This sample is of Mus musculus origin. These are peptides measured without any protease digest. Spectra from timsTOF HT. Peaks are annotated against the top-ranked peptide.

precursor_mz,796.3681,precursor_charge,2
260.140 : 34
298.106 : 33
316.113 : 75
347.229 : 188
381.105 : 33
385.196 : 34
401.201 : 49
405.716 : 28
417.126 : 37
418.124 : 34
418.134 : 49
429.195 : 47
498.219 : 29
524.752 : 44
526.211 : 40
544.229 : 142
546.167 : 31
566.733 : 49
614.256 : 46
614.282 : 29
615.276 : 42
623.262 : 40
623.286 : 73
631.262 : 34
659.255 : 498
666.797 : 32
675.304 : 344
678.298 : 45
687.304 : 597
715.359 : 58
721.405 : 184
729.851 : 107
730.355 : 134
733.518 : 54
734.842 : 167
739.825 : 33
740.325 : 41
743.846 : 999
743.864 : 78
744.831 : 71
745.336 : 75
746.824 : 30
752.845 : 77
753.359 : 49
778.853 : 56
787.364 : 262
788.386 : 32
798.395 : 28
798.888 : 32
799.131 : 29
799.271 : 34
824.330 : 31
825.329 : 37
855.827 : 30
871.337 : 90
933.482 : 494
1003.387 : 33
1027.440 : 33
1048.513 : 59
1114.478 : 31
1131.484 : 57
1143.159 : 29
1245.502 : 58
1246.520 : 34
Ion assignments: 347.229 y3 | 721.405 y6 | 933.482 y8 | 1048.513 y9 | 524.752 y9^2 | 675.304 y12^2 | 739.825 y13^2 | 429.195 b4 | 544.229 b5 | 659.255 b6 | 871.337 b8 | 1027.440 b9 | 1114.478 b10 | 1245.502 b11 | 623.262 b11^2 | 687.304 b12^2 | 743.846 b13^2 | 666.797 y12-NH3^2 | 526.211 b5-H2O | 614.256 b11-H2O^2 | 678.298 b12-H2O^2 | 734.842 b13-H2O^2 | 401.201 a4 | 631.262 a6 | 787.364 prec-H2O^2 | 298.106 EGE-H2O internal | 316.113 EGE internal | 417.126 GEDD internal | 715.359 PDRSMK internal | 740.325 y13^2 isotope
Best match: LEGEDDPDRSMKLS - confident, 99%
Mods: none
Formula: C64H106N18O27S
Calculated mass: 1590.7196 Da
Intensity explained: 75%
Bonds covered: 11 of 13
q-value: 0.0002
From protein: Chromogranin-A (Chga, P26339)
Location: 374-387
Protein's organism: Mus musculus
Observed mass: 1590.722 Da